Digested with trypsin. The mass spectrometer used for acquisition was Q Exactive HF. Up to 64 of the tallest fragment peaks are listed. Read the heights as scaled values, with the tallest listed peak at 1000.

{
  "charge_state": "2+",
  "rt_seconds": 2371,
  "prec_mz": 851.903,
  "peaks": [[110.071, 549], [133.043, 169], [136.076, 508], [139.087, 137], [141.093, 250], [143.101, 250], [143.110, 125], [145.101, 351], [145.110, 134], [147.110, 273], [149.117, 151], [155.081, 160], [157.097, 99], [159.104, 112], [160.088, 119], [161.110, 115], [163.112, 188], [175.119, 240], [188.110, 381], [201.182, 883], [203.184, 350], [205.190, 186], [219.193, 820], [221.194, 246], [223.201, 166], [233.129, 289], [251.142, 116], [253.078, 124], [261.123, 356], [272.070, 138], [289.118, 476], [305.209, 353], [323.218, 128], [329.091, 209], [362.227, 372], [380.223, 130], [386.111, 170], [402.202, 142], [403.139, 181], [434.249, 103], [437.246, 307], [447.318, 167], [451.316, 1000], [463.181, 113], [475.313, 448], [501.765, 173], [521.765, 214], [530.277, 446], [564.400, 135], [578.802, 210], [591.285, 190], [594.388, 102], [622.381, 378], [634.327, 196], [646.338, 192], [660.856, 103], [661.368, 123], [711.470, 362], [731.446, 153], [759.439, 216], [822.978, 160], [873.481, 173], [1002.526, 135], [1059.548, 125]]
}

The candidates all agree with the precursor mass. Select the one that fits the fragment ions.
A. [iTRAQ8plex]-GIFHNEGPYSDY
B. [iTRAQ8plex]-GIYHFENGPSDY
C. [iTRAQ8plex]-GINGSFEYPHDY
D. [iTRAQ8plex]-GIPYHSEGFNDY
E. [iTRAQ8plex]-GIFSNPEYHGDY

[iTRAQ8plex]-GIFHNEGPYSDY, candidate A. Counting the matched b and y ions gives 10 for A, 2 for B, 2 for C, 2 for D and 3 for E.

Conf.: confident, 99%
Fragment matches:
110.071: H immonium
136.076: Y immonium
305.209: whole tag
362.227: b1
447.318: a2
463.181: int(PYSD)
475.313: b2
501.765: b6^2
521.765: b7-NH3^2
530.277: b7^2
578.802: b8^2
594.388: a3
622.381: b3
731.446: a4
759.439: b4
873.481: b5
1002.526: b6
1059.548: b7